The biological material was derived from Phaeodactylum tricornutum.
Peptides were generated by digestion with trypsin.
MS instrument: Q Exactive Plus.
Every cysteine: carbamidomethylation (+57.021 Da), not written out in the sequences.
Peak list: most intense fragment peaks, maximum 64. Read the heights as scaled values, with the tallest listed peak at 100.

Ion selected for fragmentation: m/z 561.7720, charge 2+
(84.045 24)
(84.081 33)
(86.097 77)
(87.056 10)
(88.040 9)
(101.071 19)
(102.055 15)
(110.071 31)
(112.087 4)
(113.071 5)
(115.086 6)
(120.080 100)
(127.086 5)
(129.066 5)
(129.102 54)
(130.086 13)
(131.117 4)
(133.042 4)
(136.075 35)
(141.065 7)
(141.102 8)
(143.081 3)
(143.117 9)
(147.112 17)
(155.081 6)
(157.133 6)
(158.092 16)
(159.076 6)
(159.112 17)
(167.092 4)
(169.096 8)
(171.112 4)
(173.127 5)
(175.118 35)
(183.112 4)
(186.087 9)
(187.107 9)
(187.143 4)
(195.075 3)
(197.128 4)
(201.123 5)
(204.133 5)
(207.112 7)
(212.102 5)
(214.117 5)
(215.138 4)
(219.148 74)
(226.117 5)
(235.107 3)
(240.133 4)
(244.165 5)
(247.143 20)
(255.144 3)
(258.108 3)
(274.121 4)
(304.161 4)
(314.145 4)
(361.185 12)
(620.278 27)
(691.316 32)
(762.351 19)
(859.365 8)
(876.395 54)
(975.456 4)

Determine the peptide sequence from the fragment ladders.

A precursor at m/z 561.7720 with charge 2+ means a neutral mass of 1121.529 Da.

y-ion ladder, read starting at the C-terminus, from H2O plus a proton (19.018):
y1 175.118: +156.100 = R
y2 304.161: +129.043 = E
y ion 620.278: +316.117 = a gap that fits C(+57.02) + R (order open)
y ion 691.316: +71.038 = A
y ion 762.351: +71.035 = A
y ion 876.395: +114.044 = N
y ion 975.456: +99.061 = V
Whole peptide (MH+) minus the last y ion: 147.08 = F

b ladder (N-terminus first), start = proton (1.007):
b2 247.143: +246.136 = a gap that fits F + V (order open)
b3 361.185: +114.042 = N

Result: FVNAA[316.117 Da]ER, incomplete where a mass is shown.

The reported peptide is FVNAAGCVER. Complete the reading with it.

316.117 = GC[Carbamidomethyl]V (calculated 316.121)
Peptide mass: 1121.529 Da (calculated).

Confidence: confident, 99%
Marked peaks: 175.118 (y1); 304.161 (y2); 620.278 (y5); 691.316 (y6); 762.351 (y7); 876.395 (y8); 975.456 (y9); 247.143 (b2); 361.185 (b3); 158.092 (y1-NH3); 859.365 (y8-NH3); 219.148 (a2); 101.071 (internal AG-CO); 115.086 (internal AA-CO); 129.066 (internal AG); 143.081 (internal AA); 186.087 (internal NA); 214.117 (internal VN); 314.145 (internal NAAG); 84.045 (imm. E-H2O); 87.056 (imm. N); 102.055 (imm. E); 112.087 (imm. R-NH3); 120.080 (imm. F); 133.042 (imm. C(cam))